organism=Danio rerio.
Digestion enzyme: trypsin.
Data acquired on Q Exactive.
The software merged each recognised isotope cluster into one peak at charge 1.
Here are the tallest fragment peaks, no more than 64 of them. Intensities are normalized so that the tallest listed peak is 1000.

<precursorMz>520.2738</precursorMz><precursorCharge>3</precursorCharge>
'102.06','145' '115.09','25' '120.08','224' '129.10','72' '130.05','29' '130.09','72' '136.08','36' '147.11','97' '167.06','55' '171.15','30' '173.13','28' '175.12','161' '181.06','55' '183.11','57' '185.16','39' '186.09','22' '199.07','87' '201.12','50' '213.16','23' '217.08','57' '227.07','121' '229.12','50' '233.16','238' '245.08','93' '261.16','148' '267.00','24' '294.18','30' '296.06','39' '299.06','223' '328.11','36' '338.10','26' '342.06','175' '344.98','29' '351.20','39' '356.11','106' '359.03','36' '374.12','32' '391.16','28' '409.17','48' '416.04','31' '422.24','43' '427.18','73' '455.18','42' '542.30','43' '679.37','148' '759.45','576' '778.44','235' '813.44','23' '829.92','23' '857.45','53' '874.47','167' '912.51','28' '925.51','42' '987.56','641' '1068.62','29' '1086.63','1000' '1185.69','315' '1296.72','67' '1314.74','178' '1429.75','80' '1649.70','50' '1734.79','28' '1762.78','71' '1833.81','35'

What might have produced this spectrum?
EDEVVLDSILRDR
Estimated probability: 99%

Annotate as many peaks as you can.
a1 102.06, int. SI-CO 173.13, y1 175.12, int. SI-H2O 183.11, int. VL-CO 185.16, int. SI 201.12, int. VL 213.16, a2 217.08, b2-H2O 227.07, int. EV 229.12, b2 245.08, b3-H2O 356.11, b3 374.12, b4-H2O 455.18, y4-NH3 542.30, y6 759.45, y7-NH3 857.45, y7 874.47, y8 987.56, y9-H2O 1068.62, y9 1086.63, y10 1185.69, y11-H2O 1296.72, y11 1314.74, y12 1429.75

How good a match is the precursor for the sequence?
With a calculated m/z of 520.2739, the error comes to -0.2 ppm.

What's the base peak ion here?
m/z 1086.63 represents y9, namely the last 9 residues (VLDSILRDR), charge 1+.

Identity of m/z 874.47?
m/z 874.47 is identified as y7, representing the last 7 residues (DSILRDR), charge 1+.